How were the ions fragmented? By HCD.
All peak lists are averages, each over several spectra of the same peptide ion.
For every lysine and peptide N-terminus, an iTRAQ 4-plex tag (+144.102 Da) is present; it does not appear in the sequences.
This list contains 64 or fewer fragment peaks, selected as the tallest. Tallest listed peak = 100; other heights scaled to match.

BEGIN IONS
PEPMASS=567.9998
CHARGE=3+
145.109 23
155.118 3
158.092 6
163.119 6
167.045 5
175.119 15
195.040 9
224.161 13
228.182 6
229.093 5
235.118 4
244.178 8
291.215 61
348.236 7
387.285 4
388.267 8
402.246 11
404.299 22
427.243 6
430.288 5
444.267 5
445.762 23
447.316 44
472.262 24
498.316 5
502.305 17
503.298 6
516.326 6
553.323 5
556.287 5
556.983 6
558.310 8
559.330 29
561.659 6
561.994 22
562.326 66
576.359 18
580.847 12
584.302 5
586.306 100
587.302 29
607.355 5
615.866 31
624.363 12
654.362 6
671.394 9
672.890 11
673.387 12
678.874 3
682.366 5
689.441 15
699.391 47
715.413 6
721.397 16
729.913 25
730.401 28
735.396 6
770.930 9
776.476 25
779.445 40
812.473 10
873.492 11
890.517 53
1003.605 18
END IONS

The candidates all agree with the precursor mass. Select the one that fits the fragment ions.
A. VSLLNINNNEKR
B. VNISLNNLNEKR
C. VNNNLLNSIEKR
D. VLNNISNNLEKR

The answer is C.

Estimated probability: 0.99
Interpreted peaks:
- tag ion, 145.109
- y1-NH3, 158.092
- y1, 175.119
- y2²⁺, 224.161
- internal NN, 229.093
- b1, 244.178
- internal EK, 402.246
- y2-NH3, 430.288
- a3, 444.267
- y6²⁺, 445.762
- y2, 447.316
- b3, 472.262
- y7²⁺, 502.305
- a4, 558.310
- y3-NH3, 559.330
- prec-H2O³⁺, 561.994
- prec-NH3³⁺, 562.326
- y3, 576.359
- b4, 586.306
- b4+i, 587.302
- y9-NH3²⁺, 607.355
- y9²⁺, 615.866
- a5, 671.394
- y10²⁺, 672.890
- y10²⁺+i, 673.387
- b5-NH3, 682.366
- y4, 689.441
- b5, 699.391
- y11-NH3²⁺, 721.397
- y11²⁺, 729.913
- y5, 776.476
- b6, 812.473
- y6-NH3, 873.492
- y6, 890.517
- y7, 1003.605